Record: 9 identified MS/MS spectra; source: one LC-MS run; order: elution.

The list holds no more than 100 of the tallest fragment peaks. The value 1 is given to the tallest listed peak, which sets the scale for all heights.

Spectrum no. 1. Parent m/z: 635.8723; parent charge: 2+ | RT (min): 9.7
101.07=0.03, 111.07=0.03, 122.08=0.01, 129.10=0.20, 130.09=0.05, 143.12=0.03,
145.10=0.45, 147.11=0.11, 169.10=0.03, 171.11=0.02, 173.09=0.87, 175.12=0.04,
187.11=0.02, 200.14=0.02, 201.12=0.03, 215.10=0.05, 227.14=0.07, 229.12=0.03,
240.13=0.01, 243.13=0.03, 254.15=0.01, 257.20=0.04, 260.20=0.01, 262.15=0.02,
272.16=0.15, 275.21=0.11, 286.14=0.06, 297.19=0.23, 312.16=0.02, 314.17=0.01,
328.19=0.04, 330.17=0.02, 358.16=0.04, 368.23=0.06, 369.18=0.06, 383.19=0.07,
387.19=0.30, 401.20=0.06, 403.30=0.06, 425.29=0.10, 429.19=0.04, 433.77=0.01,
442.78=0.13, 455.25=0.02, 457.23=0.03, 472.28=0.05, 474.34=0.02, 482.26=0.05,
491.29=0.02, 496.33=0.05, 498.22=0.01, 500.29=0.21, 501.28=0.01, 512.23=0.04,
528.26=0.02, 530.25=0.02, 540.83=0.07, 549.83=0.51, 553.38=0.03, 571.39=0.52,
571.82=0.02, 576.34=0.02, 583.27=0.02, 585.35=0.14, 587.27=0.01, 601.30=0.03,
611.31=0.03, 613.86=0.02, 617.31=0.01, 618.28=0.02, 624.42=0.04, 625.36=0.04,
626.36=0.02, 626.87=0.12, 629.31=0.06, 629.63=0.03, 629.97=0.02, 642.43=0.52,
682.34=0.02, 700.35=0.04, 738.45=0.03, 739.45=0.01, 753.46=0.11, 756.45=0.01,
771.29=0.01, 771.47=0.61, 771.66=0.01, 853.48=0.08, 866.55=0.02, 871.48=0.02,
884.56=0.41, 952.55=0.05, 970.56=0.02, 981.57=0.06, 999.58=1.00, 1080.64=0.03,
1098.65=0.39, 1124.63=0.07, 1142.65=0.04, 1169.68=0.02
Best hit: TAVDLEAPAKKK
Estimated probability: 99%
Next best: nothing close
Molecular formula: C56H99N15O18
Identified fragments:
999.58 y9
173.09 b2
771.47 y7
571.39 y5
642.43 y6
549.83 y10 2+
145.10 a2
884.56 y8
1098.65 y10
387.19 b4
297.19 internal PAK
500.29 y9 2+
129.10 y1-H2O
272.16 b3
585.35 y11 2+
442.78 y8 2+
626.87 precursor-H2O 2+
147.11 y1
275.21 y2
753.46 y7-H2O
425.29 internal PAKK
540.83 y10-H2O 2+
1124.63 b11
368.23 internal APAK
629.31 b6
286.14 internal AVD
403.30 y3
369.18 b4-H2O
981.57 y9-H2O
215.10 internal VD
130.09 y1-NH3
482.26 b5-H2O
700.35 b7
358.16 internal DLE
257.20 y2-H2O
328.19 internal VDL
611.31 b6-H2O
201.12 internal DL-CO
143.12 internal AV-CO
457.23 internal VDLE
229.12 internal DL
243.13 internal LE
169.10 internal AP
1080.64 y10-H2O
491.29 y9-H2O 2+
474.34 y4
1169.68 y11
187.11 internal VD-CO
682.34 b7-H2O
171.11 internal AV
866.55 y8-H2O
200.14 internal AK
576.34 y11-H2O 2+
254.15 b3-H2O
240.13 internal APA
314.17 internal LEA
433.77 y8-H2O 2+

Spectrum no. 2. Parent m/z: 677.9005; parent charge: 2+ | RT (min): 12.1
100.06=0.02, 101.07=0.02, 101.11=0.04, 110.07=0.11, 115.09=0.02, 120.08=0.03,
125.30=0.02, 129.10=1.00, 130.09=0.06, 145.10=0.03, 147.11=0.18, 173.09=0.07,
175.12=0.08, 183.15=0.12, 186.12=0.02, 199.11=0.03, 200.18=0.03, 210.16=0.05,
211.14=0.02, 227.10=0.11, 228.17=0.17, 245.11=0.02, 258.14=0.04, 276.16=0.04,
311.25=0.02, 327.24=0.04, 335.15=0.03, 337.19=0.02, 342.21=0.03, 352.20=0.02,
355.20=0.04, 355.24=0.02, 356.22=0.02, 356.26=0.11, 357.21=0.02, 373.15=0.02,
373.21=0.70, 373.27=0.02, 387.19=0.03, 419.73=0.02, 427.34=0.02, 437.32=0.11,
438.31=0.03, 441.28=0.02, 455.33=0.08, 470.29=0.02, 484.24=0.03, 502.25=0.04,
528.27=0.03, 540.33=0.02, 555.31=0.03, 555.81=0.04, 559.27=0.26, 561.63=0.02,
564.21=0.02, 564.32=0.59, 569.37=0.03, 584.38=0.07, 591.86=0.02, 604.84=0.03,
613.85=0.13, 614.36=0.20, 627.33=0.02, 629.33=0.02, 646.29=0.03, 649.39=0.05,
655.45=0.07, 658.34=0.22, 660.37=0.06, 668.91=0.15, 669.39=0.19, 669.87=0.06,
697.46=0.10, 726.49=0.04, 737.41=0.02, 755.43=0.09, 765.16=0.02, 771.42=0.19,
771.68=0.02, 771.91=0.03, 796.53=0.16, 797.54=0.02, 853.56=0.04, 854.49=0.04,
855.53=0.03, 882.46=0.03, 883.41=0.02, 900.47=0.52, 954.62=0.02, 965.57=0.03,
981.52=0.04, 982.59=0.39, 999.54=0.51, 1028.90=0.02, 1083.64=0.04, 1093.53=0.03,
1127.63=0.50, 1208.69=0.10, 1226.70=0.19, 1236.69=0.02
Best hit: KVKVEIVGEPEK
Estimated probability: 99%
Next best: nothing close
Molecular formula: C61H107N15O19 | Organism: Akkermansia muciniphila
Identified fragments:
129.10 y1-H2O
373.21 y3
564.32 y10 2+
900.47 y8
999.54 y9
1127.63 y10
982.59 b9
559.27 y5
658.34 y6
614.36 y11 2+ isotope
1226.70 y11
669.39 precursor-NH3 2+
771.42 y7
147.11 y1
228.17 b2
796.53 b7
613.85 y11 2+
437.32 b4-H2O
227.10 internal EP
356.26 b3
1208.69 b11
697.46 b6
455.33 b4
584.38 b5
130.09 y1-NH3
210.16 b2-H2O
355.20 y3-H2O
555.81 y10-NH3 2+
101.11 a1
258.14 y2-H2O
853.56 b8
981.52 y9-H2O
276.16 y2
327.24 internal VKV
502.25 y4
199.11 internal EP-CO
200.18 a2
555.31 y10-H2O 2+
965.57 b9-NH3
484.24 y4-H2O
342.21 internal VEI
540.33 b10 2+
427.34 a4
357.21 internal KVE
470.29 internal KVEI
211.14 b2-NH3

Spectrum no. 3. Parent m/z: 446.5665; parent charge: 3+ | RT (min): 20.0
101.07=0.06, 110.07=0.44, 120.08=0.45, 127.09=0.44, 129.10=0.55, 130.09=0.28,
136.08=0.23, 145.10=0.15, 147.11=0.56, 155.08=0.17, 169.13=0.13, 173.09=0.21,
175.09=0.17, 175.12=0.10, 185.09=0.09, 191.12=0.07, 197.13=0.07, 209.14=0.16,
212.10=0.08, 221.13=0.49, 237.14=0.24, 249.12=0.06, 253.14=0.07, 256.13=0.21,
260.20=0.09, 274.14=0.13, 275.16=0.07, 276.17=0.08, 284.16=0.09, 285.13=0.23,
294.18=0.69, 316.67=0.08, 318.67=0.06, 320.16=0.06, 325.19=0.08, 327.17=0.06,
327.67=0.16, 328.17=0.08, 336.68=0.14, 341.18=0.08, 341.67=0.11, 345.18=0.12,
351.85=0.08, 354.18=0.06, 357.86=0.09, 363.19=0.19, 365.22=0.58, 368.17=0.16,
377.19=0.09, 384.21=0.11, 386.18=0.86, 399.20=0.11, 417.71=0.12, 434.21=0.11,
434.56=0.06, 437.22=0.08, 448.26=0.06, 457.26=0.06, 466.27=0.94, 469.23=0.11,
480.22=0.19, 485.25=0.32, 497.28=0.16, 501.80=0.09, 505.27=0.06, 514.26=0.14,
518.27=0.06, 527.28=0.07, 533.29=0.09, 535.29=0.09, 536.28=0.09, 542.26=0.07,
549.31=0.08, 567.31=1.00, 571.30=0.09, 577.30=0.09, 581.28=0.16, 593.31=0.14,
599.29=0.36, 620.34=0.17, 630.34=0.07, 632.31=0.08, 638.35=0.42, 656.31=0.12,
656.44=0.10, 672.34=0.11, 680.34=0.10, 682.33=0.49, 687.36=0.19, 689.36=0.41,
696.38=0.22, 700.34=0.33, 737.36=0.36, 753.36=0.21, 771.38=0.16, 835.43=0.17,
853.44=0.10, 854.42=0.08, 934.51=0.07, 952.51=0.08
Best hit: TFHVGGTATTAFK
Estimated probability: 99%
Next best: nothing close
Molecular formula: C61H92N16O18 | Organism: Akkermansia muciniphila
Identified fragments:
567.31 y5
466.27 y4
386.18 b3
294.18 y2
365.22 y3
147.11 y1
129.10 y1-H2O
221.13 a2
682.33 b7-H2O
120.08 imm F
110.07 imm H
638.35 y6
599.29 b6
700.34 b7
485.25 b4
130.09 y1-NH3
237.14 internal HV
285.13 internal FH
753.36 b8-H2O
173.09 internal TA
256.13 internal TAT-H2O
835.43 y9-H2O
620.34 y6-H2O
155.08 internal TA-H2O
771.38 b8
581.28 b6-H2O
209.14 internal HV-CO
368.17 b3-H2O
145.10 internal TA-CO
274.14 internal TAT
384.21 internal FHV
341.67 b7-H2O 2+
853.44 y9
571.30 a6
377.19 b8-H2O 2+
536.28 y11-H2O 2+
284.16 y5 2+
854.42 b9-H2O
549.31 y5-H2O
276.17 y2-H2O
952.51 y10
275.16 y5-H2O 2+
448.26 y4-H2O
457.26 a4
249.12 b2
320.16 internal TAF

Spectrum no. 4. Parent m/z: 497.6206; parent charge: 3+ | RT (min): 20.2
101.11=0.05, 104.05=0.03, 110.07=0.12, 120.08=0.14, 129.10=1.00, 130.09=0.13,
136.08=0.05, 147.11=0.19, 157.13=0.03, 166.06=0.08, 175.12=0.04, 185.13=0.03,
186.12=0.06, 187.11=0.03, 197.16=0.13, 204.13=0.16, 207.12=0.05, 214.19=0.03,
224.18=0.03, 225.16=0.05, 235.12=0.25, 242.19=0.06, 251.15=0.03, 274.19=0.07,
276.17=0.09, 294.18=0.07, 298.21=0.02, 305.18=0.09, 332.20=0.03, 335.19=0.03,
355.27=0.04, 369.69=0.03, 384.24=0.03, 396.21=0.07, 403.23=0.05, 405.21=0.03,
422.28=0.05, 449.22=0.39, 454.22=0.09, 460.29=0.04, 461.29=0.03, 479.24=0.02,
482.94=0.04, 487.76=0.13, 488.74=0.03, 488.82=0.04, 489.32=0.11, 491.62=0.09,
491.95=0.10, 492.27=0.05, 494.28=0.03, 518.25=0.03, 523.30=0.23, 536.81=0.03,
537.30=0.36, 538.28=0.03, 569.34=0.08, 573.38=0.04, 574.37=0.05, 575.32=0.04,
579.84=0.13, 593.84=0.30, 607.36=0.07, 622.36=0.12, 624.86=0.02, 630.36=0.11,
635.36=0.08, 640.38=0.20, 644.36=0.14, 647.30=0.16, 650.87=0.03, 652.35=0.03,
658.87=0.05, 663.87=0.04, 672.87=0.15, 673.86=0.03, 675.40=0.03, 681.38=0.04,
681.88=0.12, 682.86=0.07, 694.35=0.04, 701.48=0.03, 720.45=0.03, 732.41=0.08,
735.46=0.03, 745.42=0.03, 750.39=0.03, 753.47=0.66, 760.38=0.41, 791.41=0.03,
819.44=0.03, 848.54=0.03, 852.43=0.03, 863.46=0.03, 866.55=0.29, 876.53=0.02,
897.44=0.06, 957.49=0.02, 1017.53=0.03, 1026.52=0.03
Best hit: RIRNEFTGVLTGK
Estimated probability: 99%
Next best: nothing close
Molecular formula: C65H111N21O19 | Organism: Akkermansia muciniphila
Identified fragments:
129.10 y1-H2O
537.30 b9 2+
593.84 b10 2+
147.11 y1
204.13 y2
672.87 b12 2+
120.08 imm F
644.36 b11 2+
130.09 y1-NH3
487.76 b8 2+
491.95 precursor-NH3 3+
305.18 y3
491.62 precursor-H2O 3+
635.36 b11-H2O 2+
186.12 y2-H2O
101.11 imm K
658.87 y12-H2O 2+
403.23 y8-NH3 2+
663.87 b12-H2O 2+
675.40 y7
335.19 b5 2+
384.24 internal IRN
187.11 y2-NH3
652.35 b5-NH3
405.21 internal FTGV
479.24 b8-NH3 2+
957.49 b8-NH3
Likely co-fragmented peptide: KIIAFKFK (2+, m/z 497.83): b2 242.19, y2 294.18, b3 355.27, y3 422.28, y4 569.34, y5 640.38, y6 753.47, b7 848.54, y7 866.55

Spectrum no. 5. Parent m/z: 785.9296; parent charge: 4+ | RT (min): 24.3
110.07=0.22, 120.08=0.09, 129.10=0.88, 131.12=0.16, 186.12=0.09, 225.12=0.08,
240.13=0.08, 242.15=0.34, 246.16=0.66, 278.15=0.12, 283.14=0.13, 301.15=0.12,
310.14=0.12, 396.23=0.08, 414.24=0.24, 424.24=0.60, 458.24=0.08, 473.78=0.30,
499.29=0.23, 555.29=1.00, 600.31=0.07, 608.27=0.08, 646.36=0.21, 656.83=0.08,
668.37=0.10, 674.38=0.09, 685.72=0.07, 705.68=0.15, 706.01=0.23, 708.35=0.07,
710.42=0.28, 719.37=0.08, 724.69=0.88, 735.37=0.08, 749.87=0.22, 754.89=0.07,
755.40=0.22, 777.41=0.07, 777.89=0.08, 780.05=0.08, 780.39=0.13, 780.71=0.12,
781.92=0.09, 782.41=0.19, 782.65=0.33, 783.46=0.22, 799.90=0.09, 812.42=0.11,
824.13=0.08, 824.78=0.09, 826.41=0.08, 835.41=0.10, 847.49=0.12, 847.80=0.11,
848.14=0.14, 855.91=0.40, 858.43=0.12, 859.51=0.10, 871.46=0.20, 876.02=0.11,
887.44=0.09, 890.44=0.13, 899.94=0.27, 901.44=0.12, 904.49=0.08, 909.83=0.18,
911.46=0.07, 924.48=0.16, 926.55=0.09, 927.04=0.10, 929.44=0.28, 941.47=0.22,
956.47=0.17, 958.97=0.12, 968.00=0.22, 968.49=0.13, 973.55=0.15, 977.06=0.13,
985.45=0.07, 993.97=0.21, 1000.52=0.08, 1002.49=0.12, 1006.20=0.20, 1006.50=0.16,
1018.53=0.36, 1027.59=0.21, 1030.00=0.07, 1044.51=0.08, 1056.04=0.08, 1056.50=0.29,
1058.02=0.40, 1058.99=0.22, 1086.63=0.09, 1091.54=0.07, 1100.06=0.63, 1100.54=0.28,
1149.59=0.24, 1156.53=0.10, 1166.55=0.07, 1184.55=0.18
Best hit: DGKIWATDTVTTTGKPAALTLKPDRNEIK
Estimated probability: 90%
Next best: nothing close
Molecular formula: C138H230N38O45 | Organism: Akkermansia muciniphila
Identified fragments:
129.10 y1-H2O
414.24 b4
783.46 y14 2+
1027.59 y19 2+
871.46 y7
909.83 y25 3+
1006.50 b20-NH3 2+
977.06 y18 2+
283.14 b3-H2O
301.15 b3
847.49 y15 2+
847.80 y24 3+
876.02 y16 2+
926.55 y17 2+
887.44 b8
396.23 b4-H2O
824.13 y23 3+
600.31 b5

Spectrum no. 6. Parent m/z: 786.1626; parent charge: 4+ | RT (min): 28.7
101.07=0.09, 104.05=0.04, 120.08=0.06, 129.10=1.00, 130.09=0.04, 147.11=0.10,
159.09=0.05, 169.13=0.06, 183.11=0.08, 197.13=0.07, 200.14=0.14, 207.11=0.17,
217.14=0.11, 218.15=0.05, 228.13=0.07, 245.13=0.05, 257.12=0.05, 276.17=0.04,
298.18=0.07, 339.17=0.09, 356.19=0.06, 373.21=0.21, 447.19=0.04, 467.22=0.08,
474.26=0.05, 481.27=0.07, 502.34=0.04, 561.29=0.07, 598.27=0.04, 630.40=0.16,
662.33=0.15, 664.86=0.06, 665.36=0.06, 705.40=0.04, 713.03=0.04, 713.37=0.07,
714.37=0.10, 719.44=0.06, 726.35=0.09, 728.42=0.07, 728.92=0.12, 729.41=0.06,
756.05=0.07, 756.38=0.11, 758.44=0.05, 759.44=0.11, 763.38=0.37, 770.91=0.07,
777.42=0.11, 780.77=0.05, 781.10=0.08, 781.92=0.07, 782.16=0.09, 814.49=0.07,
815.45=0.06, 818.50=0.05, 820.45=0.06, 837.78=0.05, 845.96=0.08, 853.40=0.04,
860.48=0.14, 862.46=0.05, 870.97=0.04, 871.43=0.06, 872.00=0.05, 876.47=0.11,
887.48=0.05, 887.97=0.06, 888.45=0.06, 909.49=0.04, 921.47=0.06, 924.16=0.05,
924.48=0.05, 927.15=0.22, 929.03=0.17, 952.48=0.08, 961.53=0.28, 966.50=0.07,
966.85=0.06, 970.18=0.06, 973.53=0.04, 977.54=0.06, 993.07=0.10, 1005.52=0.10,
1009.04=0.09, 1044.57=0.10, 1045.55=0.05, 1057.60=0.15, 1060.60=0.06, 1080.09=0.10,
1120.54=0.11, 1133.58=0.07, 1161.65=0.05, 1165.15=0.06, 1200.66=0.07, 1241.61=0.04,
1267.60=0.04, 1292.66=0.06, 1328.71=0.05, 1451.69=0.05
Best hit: [Gln->pyro-Glu]-QVQQM[Oxidation]QAGLAAAQEKLASQTVTTEGAGGKLK
Estimated probability: 99%
Next best: nothing close
Molecular formula: C132H225N39O47S | Organism: Akkermansia muciniphila
Identified fragments:
129.10 y1-H2O
961.53 y10
630.40 y7
860.48 y9
759.44 y8
1080.09 y22 2+
1044.57 y21 2+
147.11 y1
339.17 b3
101.07 imm Q
1009.04 y20 2+
467.22 b4
183.11 a2
1200.66 y25 2+
481.27 y10 2+
1060.60 y11
356.19 internal VQQ
1165.15 y24 2+
257.12 internal QAG
1161.65 y12
973.53 y19 2+
130.09 y1-NH3
104.05 imm M
909.49 y18 2+
Likely co-fragmented peptide: SFKPVTPSNRYKVWPSFDEITTSTPEK (4+, m/z 786.15): y3 373.21, y4 474.26, y5 561.29, y6 662.33, y7 763.38, y8 876.47, y10 1120.54, y11 1267.60, y13 1451.69

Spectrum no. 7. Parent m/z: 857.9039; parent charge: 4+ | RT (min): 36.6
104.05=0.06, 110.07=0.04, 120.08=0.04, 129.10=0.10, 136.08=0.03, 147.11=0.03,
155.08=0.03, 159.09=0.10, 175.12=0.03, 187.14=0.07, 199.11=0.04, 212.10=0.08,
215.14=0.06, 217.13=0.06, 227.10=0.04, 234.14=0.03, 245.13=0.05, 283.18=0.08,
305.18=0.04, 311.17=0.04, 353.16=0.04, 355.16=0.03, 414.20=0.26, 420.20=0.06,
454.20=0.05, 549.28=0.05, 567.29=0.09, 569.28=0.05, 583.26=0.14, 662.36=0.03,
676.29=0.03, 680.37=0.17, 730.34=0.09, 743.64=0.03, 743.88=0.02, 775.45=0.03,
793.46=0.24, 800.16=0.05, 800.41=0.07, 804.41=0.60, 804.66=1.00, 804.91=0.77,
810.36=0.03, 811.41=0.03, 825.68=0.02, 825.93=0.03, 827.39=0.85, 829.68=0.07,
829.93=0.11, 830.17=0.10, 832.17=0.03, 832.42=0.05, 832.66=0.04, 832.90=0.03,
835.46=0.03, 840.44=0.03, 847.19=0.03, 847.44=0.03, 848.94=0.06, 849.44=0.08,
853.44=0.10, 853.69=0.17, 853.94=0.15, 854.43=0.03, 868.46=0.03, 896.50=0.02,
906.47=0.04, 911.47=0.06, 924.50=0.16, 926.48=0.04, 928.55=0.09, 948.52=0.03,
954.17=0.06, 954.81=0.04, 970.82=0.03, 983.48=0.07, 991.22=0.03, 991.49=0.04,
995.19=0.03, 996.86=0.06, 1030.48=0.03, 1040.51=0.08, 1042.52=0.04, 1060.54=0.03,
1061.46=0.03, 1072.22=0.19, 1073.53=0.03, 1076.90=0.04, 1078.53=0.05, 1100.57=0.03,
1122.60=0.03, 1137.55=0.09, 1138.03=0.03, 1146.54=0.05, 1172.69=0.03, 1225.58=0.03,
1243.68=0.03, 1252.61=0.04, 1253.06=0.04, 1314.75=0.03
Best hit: SQHTLIIMPTWNDEKNGPDNPGGVPFYGMGR
Estimated probability: 90%
Next best: nothing close
Molecular formula: C151H226N42O46S2 | Organism: Akkermansia muciniphila
Identified fragments:
827.39 y7
414.20 y7 2+
793.46 b7
680.37 b6
924.50 b8
583.26 y5
159.09 imm W
1137.55 y11
567.29 b5
730.34 y6
212.10 internal PGG
1040.51 y10
983.48 y9
104.05 imm M
420.20 y4
454.20 b4
1146.54 b20 2+
569.28 y11 2+
549.28 b5-H2O
120.08 imm F
311.17 internal PGGV
1253.06 y23 2+
110.07 imm H
353.16 b3
136.08 imm Y
175.12 y1
775.45 b7-H2O
1138.03 b20-NH3 2+
810.36 y7-NH3
1122.60 b10
662.36 b6-H2O

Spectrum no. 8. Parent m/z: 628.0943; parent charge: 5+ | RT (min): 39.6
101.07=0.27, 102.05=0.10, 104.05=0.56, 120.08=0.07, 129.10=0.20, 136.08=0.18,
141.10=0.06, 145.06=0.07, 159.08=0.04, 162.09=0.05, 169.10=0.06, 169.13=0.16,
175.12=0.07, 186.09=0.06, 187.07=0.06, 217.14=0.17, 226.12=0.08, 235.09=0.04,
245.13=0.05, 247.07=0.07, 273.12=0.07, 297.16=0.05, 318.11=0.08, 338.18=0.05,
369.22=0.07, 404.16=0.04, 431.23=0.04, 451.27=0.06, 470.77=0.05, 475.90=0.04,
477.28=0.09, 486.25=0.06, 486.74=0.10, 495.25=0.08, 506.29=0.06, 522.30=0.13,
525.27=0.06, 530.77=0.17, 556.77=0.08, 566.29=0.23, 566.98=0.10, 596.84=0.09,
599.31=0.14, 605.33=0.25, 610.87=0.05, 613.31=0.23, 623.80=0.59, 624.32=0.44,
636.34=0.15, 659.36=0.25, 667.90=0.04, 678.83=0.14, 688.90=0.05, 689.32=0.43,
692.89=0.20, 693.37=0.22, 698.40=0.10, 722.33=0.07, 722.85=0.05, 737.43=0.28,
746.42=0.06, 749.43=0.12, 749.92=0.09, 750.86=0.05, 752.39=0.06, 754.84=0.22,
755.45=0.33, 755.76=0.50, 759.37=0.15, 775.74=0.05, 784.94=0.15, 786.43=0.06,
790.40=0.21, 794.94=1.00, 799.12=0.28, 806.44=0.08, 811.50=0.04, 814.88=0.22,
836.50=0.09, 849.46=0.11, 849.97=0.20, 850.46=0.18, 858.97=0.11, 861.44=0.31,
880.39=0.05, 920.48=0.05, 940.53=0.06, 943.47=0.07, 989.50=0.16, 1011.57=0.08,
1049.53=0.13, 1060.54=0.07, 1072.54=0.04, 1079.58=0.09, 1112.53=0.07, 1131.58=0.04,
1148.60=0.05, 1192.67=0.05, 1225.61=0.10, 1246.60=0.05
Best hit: KYGKELDDYLMSGQMMDAAQAMHALYR
Estimated probability: 99%
Next best: nothing close
Molecular formula: C135H210N36O42S4 | Organism: Akkermansia muciniphila
Identified fragments:
623.80 y11 2+
104.05 imm M
689.32 y12 2+
861.44 y7
101.07 imm Q
659.36 y5
613.31 b10 2+
566.29 y10 2+
754.84 y13 2+
814.88 b14 2+
790.40 y6
136.08 imm Y
530.77 y9 2+
989.50 y8
678.83 b11 2+
522.30 y4
102.05 imm E
1225.61 b10
486.74 y8-NH3 2+
477.28 b4
495.25 y8 2+
318.11 internal MDA
556.77 b9 2+
1060.54 y9
273.12 internal SGQ
175.12 y1
1112.53 b9
451.27 y3
338.18 y2
1246.60 y11
431.23 y7 2+
404.16 internal MSGQ
1131.58 y10
Likely co-fragmented peptide: APQPDAIINEVIFSSRK (3+, m/z 629.01): b2 169.10, b3 297.16, y6 737.43, b8 806.44, y7 836.50, b9 920.48, b10 1049.53, y9 1079.58, b11 1148.60, y10 1192.67

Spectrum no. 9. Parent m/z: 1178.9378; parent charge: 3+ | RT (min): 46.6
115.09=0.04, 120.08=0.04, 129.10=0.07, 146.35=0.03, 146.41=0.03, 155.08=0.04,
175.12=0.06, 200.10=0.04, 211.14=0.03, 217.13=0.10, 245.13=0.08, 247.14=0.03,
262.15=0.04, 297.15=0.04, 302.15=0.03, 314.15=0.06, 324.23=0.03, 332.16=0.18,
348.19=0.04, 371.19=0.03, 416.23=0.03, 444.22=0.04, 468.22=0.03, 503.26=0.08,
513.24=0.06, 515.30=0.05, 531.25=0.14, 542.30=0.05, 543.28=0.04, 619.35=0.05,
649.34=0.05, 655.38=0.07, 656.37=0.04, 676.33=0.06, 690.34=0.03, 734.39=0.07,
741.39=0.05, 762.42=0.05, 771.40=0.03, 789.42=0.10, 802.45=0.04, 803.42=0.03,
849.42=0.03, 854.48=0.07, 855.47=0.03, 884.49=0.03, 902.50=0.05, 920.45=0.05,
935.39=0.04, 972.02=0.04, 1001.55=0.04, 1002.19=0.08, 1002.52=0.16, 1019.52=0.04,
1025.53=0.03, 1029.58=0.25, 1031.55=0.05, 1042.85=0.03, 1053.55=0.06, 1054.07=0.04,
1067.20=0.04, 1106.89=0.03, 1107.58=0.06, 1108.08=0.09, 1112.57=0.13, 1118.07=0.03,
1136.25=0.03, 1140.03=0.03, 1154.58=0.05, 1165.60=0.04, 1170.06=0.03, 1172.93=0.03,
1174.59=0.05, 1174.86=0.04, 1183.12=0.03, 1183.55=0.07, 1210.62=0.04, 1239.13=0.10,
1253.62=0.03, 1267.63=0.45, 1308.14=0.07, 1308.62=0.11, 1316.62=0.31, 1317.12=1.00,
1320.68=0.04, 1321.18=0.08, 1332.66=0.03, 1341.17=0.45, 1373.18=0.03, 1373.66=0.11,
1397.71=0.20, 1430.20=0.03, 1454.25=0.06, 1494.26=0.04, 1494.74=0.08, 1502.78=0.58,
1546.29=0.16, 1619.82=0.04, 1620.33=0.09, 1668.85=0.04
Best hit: AGAPFSPLLFGGGQEYGLRSGTENVPGIIGFGAAAR
Estimated probability: 90%
Next best: nothing close
Molecular formula: C160H244N44O47 | Organism: Akkermansia muciniphila
Identified fragments:
1502.78 y30 2+
1267.63 y26 2+
1341.17 y27 2+
1029.58 y11
1397.71 y28 2+
332.16 internal PFS
1546.29 y31 2+
531.25 b6
1112.57 y33 3+
217.13 internal PF-CO
1239.13 y25 2+
1620.33 y32 2+ isotope
245.13 internal PF
503.26 a6
854.48 b9
655.38 internal PFSPLL
513.24 b6-H2O
175.12 y1
1454.25 y29 2+
1053.55 y21 2+
314.15 internal PFS-H2O
1154.58 b13-H2O
741.39 b8
542.30 internal PFSPL
762.42 y8
515.30 y11 2+
649.34 y7
1210.62 y24 2+
1001.55 b10
972.02 y20 2+
120.08 imm F
444.22 b5
297.15 b4
155.08 internal PG
200.10 b3
1619.82 y32 2+
1494.26 y30-NH3 2+
324.23 internal PLL
1253.62 b25 2+
211.14 internal PL
1136.25 y34 3+
1332.66 y27-NH3 2+
1118.07 y22 2+
1172.93 precursor-H2O 3+
416.23 a5
Likely co-fragmented peptide: VFTAQELIPGLSMYNGDTYSAQKVADDVTMIR (3+, m/z 1178.59): b2 247.14, b3 348.19, y5 619.35, b6 676.33, b7 789.42, y8 920.45, y9 1019.52

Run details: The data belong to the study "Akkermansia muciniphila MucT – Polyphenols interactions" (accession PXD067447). Material from Akkermansia muciniphila ATCC BAA-835 was analysed. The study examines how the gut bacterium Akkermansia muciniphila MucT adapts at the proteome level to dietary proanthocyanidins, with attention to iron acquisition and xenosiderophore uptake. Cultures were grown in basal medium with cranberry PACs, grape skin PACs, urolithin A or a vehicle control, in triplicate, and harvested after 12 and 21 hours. Sample conditions: strain: MucT (ATCC BAA-835); material: cells; medium: basal medium; treatment: vehicle control; time: 21 h. Proteolysis was carried out with trypsin. Instrument: Orbitrap Exploris 480, HCD.